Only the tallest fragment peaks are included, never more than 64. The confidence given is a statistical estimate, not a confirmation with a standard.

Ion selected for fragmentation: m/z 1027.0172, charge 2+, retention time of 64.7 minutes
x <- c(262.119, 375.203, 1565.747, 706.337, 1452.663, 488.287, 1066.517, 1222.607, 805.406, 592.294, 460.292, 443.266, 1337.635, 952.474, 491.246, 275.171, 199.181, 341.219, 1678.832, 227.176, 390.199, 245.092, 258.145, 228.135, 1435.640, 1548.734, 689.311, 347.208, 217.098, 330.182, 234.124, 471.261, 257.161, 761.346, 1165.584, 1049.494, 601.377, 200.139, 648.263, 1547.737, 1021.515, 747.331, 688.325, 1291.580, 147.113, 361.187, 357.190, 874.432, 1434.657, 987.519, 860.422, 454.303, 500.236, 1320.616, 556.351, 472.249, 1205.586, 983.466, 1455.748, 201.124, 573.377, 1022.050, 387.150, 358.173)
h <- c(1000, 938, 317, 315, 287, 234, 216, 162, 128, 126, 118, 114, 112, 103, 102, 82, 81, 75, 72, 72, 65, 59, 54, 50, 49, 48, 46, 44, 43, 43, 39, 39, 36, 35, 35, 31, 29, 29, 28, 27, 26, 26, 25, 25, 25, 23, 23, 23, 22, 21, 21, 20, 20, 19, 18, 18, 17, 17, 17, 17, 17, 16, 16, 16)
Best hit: FNLIIDDGVNFVNTTDQK - confident, 99%
Mods: none | Molecular formula: C91H141N23O31 | Share of listed intensity explained: 92% | Cleavages seen: 16 of 17 | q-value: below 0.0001 | From protein: Polyamine aminopropyltransferase (speE, Q7N892) | Position in protein: 134-151 | Precursor neutral mass: 2052.020 Da
Interpreted peaks: 147.11: y1, 275.17: y2, 390.20: y3, 491.25: y4, 592.29: y5, 706.34: y6, 805.41: y7, 952.47: y8, 1066.52: y9, 1165.58: y10, 1222.61: y11, 1337.64: y12, 1452.66: y13, 1565.75: y14, 1678.83: y15, 262.12: b2, 375.20: b3, 488.29: b4, 601.38: b5, 987.52: b9, 257.16: y2-H2O, 258.15: y2-NH3, 688.33: y6-H2O, 689.31: y6-NH3, 1049.49: y9-NH3, 1205.59: y11-NH3, 1320.62: y12-NH3, 1434.66: y13-H2O, 1435.64: y13-NH3, 1547.74: y14-H2O, 245.09: b2-NH3, 357.19: b3-H2O, 358.17: b3-NH3, 471.26: b4-NH3, 234.12: a2, 347.21: a3, 460.29: a4, 573.38: a5, 199.18: int LI-CO, 200.14: int NL-CO, 227.18: int LI, 228.14: int NL, 341.22: int NLI, 361.19: int VNF, 387.15: int DDGV, 454.30: int NLII, 1548.73: y14-H2O isotope

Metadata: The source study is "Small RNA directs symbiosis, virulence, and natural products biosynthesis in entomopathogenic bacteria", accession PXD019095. Biological source: Photorhabdus laumondii. Cleavage enzyme: trypsin. Data were collected on Q Exactive.